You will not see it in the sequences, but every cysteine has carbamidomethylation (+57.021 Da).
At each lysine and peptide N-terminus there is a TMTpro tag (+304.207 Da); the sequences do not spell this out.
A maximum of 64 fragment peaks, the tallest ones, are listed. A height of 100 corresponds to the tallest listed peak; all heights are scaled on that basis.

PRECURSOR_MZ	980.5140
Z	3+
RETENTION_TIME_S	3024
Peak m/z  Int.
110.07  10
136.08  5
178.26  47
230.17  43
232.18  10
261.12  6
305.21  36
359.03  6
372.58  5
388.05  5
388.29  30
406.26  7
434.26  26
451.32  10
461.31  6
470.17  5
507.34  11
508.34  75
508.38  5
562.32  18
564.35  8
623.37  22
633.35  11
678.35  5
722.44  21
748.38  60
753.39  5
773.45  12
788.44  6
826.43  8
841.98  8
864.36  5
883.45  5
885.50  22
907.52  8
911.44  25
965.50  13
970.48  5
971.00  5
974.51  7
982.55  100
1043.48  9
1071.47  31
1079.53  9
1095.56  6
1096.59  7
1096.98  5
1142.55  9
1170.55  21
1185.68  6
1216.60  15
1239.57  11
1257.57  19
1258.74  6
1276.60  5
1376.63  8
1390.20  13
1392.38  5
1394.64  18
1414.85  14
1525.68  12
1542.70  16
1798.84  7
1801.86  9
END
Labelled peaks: immonium H 110.07; immonium Y 136.08; internal PY 261.12; intact tag 305.21; a1 406.26; b1 434.26; y1 451.32; y2 508.34; b2 562.32; internal MK 564.35; y3 623.37; b3 633.35; y4 722.44; b4 748.38; y8²⁺ 773.45; internal SHMK 788.44; y9²⁺ 841.98; a5 883.45; y5 885.50; b5 911.44; precursor-H2O³⁺ 974.51; y6 982.55; a6 1043.48; b6 1071.47; y13²⁺ 1096.59; a7 1142.55; b7 1170.55; b15²⁺ 1216.60; b8-H2O 1239.57; b8 1257.57; b9-H2O 1376.63; b9 1394.64; y7 1414.85; b10 1525.68
Best candidate: EQADYCVSHMKPYVDGK (very high, 99%)
Modifications: only the fixed ones
Elemental formula: C111[13C]21H206N26[15N]6O38S2
Theoretical neutral mass: 2938.5139 Da
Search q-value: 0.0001
Organism: Mus musculus
Stretches of unproven order: none

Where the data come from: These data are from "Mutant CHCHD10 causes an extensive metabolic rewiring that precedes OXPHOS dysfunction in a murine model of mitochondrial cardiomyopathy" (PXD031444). organism=Mus musculus. Sample conditions: material: heart. Proteins were cut into peptides with trypsin. How were the spectra acquired? On Orbitrap Fusion Lumos, using HCD.